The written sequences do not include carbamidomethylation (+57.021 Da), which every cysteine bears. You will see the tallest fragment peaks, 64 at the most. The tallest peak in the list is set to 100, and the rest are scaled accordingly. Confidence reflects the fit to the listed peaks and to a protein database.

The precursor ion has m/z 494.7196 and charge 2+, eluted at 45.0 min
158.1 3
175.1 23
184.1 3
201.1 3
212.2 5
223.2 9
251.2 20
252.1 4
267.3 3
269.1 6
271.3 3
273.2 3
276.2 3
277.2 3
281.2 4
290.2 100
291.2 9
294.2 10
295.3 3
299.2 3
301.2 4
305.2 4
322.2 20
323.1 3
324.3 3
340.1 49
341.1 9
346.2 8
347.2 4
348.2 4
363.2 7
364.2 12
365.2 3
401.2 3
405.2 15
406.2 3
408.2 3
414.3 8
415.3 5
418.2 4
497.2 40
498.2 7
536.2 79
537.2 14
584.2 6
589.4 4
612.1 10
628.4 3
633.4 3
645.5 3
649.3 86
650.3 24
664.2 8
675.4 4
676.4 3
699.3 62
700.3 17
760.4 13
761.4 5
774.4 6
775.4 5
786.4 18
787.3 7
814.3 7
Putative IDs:
- AMHLMDDR [firm]
Calculated monoisotopic mass: 987.4266 Da
Error: -2.0 ppm
Protein: Glutaredoxin (grxC, Q6MNE8)
Peak labels:
mz,ion
290.2,y2+
405.2,y3+
536.2,y4+
649.3,y5+
786.4,y6+
340.1,b3+
584.2,b5+
699.3,b6+
814.3,b7+
158.1,y1-NH3+
322.2,b3-H2O+
175.1,y1+ or a2+
406.2,y3+ isotope
537.2,y4+ isotope
650.3,y5+ isotope
700.3,b6+ isotope
787.3,y6+ isotope

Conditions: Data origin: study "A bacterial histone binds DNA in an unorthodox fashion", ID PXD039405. Conditions of this sample: organism: Bdellovibrio bacteriovorus; material: cells; extract: sucrose gradient top fraction (soluble cytosolic proteins); method: LTQ Orbitrap Velos, CID, 120 min stepped gradient. Peptides were produced with trypsin as the protease. The spectra were recorded with CID fragmentation. Low-resolution MS/MS; allow 0.5 m/z on fragment masses.